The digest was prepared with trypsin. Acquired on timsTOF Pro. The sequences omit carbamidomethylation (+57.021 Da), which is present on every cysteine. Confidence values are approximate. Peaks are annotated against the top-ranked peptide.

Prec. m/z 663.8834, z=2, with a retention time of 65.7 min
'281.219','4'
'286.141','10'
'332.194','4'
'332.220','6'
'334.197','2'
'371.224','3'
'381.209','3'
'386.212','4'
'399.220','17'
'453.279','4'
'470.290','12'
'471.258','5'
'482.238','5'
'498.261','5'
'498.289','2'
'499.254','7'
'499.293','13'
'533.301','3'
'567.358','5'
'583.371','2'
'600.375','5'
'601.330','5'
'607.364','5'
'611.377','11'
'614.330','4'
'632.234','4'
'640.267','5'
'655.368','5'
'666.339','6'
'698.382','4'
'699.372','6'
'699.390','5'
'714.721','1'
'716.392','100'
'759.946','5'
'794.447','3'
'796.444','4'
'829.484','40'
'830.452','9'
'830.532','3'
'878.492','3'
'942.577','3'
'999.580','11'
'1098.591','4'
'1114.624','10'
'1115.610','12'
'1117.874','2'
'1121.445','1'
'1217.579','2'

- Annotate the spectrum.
  286.141 -> int(LDG) | 332.194 -> y3 | 498.289 -> b5 | 499.254 -> int(PSTVN) | 601.330 -> y6-H2O | 611.377 -> b6 | 655.368 -> precursor-NH3++ | 698.382 -> y7-H2O | 699.372 -> y7-NH3 | 716.392 -> y7 | 829.484 -> y8 | 878.492 -> b9-H2O | 942.577 -> y9 | 999.580 -> y10 | 1114.624 -> y11

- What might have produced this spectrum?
  VLDGLLPSTVNAK
Confidence in the match: 0.99